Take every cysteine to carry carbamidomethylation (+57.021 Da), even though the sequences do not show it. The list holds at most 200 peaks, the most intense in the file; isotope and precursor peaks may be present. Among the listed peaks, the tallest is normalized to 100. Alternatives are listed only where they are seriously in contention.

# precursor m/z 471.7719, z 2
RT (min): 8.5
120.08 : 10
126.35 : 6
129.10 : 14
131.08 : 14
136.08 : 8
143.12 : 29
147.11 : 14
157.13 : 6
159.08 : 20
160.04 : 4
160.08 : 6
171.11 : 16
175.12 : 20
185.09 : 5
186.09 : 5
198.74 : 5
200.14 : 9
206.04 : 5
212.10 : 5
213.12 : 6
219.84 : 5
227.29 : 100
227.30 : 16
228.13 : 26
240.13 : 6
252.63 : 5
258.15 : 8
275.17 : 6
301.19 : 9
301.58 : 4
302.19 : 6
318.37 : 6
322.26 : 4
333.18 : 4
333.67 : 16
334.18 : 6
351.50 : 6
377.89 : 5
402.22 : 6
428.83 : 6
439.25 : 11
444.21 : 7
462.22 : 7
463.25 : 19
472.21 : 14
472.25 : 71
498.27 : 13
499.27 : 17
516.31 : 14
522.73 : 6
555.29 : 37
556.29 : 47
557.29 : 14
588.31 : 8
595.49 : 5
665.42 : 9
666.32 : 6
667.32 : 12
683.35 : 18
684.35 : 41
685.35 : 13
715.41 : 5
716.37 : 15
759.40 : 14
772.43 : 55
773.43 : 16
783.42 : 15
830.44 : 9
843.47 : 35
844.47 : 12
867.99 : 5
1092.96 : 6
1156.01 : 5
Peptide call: VAGAQIQGAK (confidence 0.99)
Chemical formula: C40H71N13O13
Calculated mass: 941.5294 Da
Organism: Homo sapiens
Ions assigned: 129.10 (y1-H2O), 143.12 (a2), 147.11 (y1), 171.11 (b2), 200.14 (a3), 228.13 (b3), 258.15 (y3-NH3), 275.17 (y3), 516.31 (y5), 715.41 (y7), 772.43 (y8), 773.43 (y8 isotope), 843.47 (y9), 844.47 (y9 isotope)

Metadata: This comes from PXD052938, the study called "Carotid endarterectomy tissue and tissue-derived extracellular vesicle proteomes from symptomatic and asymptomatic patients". Species sampled: Homo sapiens. Proteolytic enzyme: trypsin. Instrument: Orbitrap Exploris 480; fragmentation: HCD.